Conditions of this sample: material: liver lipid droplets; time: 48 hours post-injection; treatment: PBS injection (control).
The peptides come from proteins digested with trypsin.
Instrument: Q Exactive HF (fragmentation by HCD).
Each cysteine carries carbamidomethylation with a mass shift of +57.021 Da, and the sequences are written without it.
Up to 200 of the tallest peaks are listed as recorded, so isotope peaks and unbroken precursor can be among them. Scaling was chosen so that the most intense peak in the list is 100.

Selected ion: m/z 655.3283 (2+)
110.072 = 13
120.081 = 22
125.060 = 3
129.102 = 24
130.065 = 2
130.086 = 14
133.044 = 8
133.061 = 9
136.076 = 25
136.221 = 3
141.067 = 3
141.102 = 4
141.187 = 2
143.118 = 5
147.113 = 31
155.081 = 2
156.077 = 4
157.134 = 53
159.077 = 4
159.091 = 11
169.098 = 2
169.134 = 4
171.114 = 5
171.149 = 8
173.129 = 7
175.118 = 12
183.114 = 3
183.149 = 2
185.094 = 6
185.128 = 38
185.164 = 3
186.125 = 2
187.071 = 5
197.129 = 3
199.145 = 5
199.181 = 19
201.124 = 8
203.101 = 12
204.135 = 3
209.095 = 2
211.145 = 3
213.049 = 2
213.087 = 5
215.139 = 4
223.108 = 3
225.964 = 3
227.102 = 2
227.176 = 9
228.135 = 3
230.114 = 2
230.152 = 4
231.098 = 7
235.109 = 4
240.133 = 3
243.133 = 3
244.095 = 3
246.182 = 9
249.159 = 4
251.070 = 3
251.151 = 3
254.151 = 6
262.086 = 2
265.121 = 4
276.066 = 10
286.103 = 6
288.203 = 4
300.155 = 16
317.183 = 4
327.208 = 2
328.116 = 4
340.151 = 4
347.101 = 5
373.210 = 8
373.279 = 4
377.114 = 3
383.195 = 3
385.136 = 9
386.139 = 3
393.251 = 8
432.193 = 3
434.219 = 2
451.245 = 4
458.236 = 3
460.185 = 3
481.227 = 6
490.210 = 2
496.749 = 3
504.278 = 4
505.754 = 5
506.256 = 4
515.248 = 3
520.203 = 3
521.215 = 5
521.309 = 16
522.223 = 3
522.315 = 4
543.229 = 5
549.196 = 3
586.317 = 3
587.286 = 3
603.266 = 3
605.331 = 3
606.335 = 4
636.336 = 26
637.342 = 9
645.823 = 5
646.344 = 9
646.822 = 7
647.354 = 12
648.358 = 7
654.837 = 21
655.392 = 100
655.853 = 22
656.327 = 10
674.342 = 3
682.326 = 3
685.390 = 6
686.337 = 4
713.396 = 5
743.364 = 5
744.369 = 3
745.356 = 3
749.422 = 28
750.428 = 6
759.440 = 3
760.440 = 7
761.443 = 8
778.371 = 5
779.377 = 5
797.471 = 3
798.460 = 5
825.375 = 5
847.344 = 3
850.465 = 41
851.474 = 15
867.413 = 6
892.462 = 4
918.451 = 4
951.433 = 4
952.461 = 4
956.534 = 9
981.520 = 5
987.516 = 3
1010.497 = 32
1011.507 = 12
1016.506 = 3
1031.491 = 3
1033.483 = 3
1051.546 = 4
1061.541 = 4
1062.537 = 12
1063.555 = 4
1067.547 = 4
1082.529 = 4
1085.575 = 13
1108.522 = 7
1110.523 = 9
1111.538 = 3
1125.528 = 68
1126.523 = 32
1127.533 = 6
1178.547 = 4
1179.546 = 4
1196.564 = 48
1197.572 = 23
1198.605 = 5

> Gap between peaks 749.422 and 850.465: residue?
Gap 101.043: threonine (T), residue mass 101.048.

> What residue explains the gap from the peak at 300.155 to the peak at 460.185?
Taking the difference yields 160.030, in agreement with cysteine (C) with carbamidomethylation, residue mass 160.031.

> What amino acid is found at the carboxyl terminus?
The residue is lysine (K).

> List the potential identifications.
IADCTLDQFVK
Estimated probability: 99%

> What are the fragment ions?
immonium F (120.081); y1-H2O (129.102); y1-NH3 (130.086); immonium C(cam) (133.044); y1 (147.113); a2 (157.134); internal AD-CO (159.077); b2 (185.128); internal AD (187.071); internal TL-H2O (197.129); internal TL (215.139); internal DQ (244.095); y2 (246.182); internal CT (262.086); internal DC (276.066); b3 (300.155); internal ADC (347.101); internal DCT (377.114); y3 (393.251); a4 (432.193); b4 (460.185); y8-H2O++ (496.749); y4-NH3 (504.278); y8++ (505.754); y8++ 13C (506.256); y4 (521.309); y4 13C (522.315); b5-H2O (543.229); y5 (636.336); y5 13C (637.342); y6 (749.422); y6 13C (750.428); y7 (850.465); y7 13C (851.474); y8 (1010.497); y8 13C (1011.507); y9 (1125.528); y9 13C (1126.523); y9 13C2 (1127.533); y10-H2O (1178.547); y10-H2O 13C (1179.546); y10 (1196.564); y10 13C (1197.572)

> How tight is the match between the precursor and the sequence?
Calculated m/z 655.3265 implies an error of +2.8 ppm.

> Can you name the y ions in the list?
y1, y2, y3, y4, y5, y6, y7, y8, y9 and y10.

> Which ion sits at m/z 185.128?
The annotation at m/z 185.128 is b2, which stands for the first 2 residues (IA), charge 1+.

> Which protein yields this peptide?
Sushi domain-containing protein (A0A8D3B9K5), residues 22 to 32; the same sequence is also encoded elsewhere (other genes: 3).